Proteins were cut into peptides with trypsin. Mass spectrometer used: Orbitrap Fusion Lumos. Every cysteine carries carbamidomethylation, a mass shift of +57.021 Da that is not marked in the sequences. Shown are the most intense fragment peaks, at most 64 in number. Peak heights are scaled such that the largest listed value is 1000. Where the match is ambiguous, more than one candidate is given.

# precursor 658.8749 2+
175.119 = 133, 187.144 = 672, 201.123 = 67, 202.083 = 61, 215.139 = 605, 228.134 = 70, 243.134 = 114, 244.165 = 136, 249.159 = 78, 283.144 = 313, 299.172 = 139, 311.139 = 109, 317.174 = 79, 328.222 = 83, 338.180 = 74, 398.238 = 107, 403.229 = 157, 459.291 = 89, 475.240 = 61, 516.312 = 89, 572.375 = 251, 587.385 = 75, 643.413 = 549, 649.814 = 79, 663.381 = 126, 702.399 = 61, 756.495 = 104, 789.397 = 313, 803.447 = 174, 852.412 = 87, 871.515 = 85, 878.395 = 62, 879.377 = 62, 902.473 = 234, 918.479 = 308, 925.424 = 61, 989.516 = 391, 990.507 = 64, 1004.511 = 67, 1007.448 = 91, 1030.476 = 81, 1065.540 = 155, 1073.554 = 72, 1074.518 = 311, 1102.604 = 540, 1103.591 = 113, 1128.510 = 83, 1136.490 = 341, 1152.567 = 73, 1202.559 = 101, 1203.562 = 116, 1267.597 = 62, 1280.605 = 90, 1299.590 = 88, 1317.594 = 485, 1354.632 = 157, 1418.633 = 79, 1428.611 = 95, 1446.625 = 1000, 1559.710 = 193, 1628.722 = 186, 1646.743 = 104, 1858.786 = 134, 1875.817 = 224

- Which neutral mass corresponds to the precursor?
  M = (m/z − 1.00728) × 2 = 1315.735 Da.

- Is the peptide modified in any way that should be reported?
  None to report.

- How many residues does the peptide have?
  12 residues long.

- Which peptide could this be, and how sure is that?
  TILADTDVTVLR [near certain]

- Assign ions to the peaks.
  175.119 [y1+], 187.144 [a2+], 215.139 [b2+], 328.222 [b3+], 587.385 [y5+], 702.399 [y6+], 803.447 [y7+], 918.479 [y8+], 989.516 [y9+], 1102.604 [y10+]
Further peaks fit a co-eluting peptide: YFSAVSHHTTGEELSNDLALNVVK, charge 4, m/z 658.58; its peaks: 311.139 [b2+], 459.291 [y4+], 572.375 [y5+], 643.413 [y6+], 756.495 [y7+], 871.515 [y8+], 1446.625 [b13+], 1559.710 [b14+], 1646.743 [b15+], 1875.817 [b17+]